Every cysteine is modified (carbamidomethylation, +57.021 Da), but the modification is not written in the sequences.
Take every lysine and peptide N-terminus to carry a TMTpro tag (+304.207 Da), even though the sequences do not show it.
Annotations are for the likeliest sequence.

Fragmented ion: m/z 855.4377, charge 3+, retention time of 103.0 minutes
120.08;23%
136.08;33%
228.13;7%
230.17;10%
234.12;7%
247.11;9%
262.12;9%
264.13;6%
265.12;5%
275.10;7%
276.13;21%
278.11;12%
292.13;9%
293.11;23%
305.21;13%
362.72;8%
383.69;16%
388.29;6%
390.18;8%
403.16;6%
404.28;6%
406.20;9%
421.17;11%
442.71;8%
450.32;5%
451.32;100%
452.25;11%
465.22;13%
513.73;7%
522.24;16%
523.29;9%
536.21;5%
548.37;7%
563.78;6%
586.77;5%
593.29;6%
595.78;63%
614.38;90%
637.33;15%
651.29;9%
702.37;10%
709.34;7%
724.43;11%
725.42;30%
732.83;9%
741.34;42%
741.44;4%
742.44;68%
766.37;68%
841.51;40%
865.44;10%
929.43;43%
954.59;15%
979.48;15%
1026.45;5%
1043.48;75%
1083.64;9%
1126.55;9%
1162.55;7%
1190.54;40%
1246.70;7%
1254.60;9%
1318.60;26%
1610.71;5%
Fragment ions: {"y1": 451.32, "y2": 614.38, "y3": 742.44, "y4": 841.51, "y5": 954.59, "y6": 1083.64, "y7": 1246.70, "b1": 452.25, "b2": 523.29, "b3": 637.33, "b4": 766.37, "b5": 929.43, "b6": 1043.48, "b7": 1190.54, "b8": 1318.60, "b10": 1610.71, "y3-H2O": 724.43, "y3-NH3": 725.42, "b4-CH4SO": 702.37, "b5-CH4SO": 865.44, "b6-CH4SO": 979.48, "b6-NH3": 1026.45, "b7-CH4SO": 1126.55, "b8-CH4SO": 1254.60, "a7": 1162.55, "int(VQ)": 228.13, "int(NF-CO)": 234.12, "int(NF)": 262.12, "int(QY-CO)": 264.13, "int(EY-CO)": 265.12, "int(EY-H2O)": 275.10, "int(FQ)": 276.13, "int(YN)": 278.11, "int(QY)": 292.13, "int(EY)": 293.11, "int(NFQ)": 390.18, "int(QYE-H2O)": 403.16, "int(YEL)": 406.20, "int(QYE)": 421.17, "F immonium": 120.08, "Y immonium": 136.08, "cleaved tag": 305.21}
Sequence: M[+15.9949]ANEYNFQYELVQYK
How sure: secure, 99%
Runners-up: -
Elemental formula: C105[13C]14H176N22[15N]4O34S; Error: -0.1 ppm; Matched intensity: 78%; Bonds covered: 14 of 14; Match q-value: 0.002; Organism: Homo sapiens; Termini: one end was not made by the enzyme; Residues the ladder does not order: none

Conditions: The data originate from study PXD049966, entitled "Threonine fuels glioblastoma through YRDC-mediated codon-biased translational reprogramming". The sample under study is from Homo sapiens. Conditions of this sample: strain: GSC456; material: glioblastoma stem cells; health: glioblastoma; fraction: 04. enzyme=trypsin. Recorded with HCD fragmentation (instrument: Orbitrap Fusion Lumos).